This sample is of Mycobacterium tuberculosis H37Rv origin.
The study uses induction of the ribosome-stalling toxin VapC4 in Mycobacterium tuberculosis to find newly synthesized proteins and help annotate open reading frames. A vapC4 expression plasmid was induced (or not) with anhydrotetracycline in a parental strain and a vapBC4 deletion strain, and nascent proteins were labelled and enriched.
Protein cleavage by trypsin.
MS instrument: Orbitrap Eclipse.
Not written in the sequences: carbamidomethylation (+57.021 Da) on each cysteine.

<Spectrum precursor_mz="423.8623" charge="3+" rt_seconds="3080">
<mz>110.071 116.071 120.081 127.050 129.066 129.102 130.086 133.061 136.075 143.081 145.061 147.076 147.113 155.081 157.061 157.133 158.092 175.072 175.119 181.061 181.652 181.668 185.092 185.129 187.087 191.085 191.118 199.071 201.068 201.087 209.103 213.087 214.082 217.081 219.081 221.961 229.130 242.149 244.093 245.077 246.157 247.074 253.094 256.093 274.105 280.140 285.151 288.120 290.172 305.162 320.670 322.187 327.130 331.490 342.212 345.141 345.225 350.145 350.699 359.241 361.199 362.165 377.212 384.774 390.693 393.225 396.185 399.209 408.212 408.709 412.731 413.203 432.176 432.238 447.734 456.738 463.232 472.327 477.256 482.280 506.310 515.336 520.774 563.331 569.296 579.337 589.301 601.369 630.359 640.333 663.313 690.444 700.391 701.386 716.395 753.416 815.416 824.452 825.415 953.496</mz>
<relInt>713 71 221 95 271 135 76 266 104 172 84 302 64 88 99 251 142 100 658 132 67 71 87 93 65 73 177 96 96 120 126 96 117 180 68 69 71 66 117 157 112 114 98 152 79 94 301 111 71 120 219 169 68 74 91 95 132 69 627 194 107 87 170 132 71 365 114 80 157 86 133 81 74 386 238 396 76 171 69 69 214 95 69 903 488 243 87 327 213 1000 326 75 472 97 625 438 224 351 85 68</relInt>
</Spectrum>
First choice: VNACM(ox)DGFLAR (confidence 0.99)
Modifications: oxidation on M5; Elemental formula: C52H84N16O17S2; Calculated monoisotopic mass: 1268.5642 Da; Share of listed intensity explained: 15%; Backbone bonds with an ion: 6 of 10; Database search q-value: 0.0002; Protein: Uncharacterized protein Rv1509 (Rv1509, P9WLW3); Residues: 11-21; Organism: Mycobacterium tuberculosis; Residues whose order the peaks leave open: V1-C4, M5-D6
Peak labels:
120.081 imm(F)
158.092 y1-NH3+
175.119 y1+
229.130 y2-NH3+
246.157 y2+
342.212 y3-NH3+
359.241 y3+
413.203 y7++
506.310 y4+
563.331 y5+